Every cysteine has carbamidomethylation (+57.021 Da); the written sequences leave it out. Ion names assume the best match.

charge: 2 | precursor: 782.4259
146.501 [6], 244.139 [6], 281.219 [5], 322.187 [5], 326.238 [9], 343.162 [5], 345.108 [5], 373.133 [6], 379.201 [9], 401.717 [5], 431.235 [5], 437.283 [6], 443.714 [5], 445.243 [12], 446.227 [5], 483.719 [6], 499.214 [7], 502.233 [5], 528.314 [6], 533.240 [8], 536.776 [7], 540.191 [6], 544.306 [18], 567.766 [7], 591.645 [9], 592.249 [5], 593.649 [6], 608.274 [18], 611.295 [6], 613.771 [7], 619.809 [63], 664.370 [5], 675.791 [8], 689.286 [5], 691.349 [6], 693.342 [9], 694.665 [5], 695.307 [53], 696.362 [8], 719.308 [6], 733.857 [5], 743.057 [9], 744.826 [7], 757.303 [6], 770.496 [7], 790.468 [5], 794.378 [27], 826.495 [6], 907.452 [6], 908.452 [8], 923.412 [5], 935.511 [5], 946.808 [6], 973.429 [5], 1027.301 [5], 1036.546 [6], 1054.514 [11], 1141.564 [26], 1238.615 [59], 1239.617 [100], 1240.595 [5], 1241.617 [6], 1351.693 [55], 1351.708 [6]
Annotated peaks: y2 = 322.187; y6 = 608.274; y7 = 695.307; y8 = 794.378; y9 = 907.452; y10 = 1054.514; y11 = 1141.564; y12 = 1238.615; y12²⁺ = 619.809; y13 = 1351.708; b3 = 326.238; b7 = 770.496; y5-H2O = 533.240; y12-NH3²⁺ = 611.295; int LPSF = 445.243
Top candidate: VILPSFLVSGGDGFR
Confidence: 99%
Not ruled out: none close
Formula: C73H114N18O20; Explained intensity: 41%; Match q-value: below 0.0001; Measured neutral mass: 1562.837 Da

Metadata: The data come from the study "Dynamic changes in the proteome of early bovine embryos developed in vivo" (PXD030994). The sample was taken from Bos taurus. The study follows proteome changes across preimplantation development of bovine embryos produced in vivo in superovulated, inseminated donor cows. Pools of embryos at successive stages (8-12 cell, morula, compact morula, blastocyst in these runs) were compared by label-free spectral counting, with pairwise comparisons between consecutive stages. The digest was prepared with trypsin. Recorded on timsTOF Pro.